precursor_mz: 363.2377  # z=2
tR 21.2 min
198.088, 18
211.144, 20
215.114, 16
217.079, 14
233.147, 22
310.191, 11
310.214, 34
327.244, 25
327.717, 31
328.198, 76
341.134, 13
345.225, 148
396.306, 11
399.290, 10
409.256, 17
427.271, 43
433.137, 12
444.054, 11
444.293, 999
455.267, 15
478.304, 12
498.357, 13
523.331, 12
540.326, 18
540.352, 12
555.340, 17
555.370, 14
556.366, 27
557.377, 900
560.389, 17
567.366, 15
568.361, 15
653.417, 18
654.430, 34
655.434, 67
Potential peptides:
- APIVIGR | near certain
Molecular formula: C33H60N10O8; Calculated mass: 724.4596 Da; Matched intensity: 84%; Cleavages seen: 4 of 6; Residues whose order the peaks leave open: I5-R7
Interpreted peaks:
| m/z | ion |
|---|---|
| 345.225 | y3 |
| 444.293 | y4 |
| 557.377 | y5 |
| 654.430 | y6 |
| 327.717 | y6^2 |
| 215.114 | y2-NH3 |
| 328.198 | y3-NH3 |
| 427.271 | y4-NH3 |
| 540.352 | y5-NH3 |
| 211.144 | internal PI |
| 310.214 | internal PIV |

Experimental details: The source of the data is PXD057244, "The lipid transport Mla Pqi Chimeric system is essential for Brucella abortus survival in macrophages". Biological source: Brucella abortus. Cleavage enzyme: trypsin. Note that the instrument was timsTOF Pro.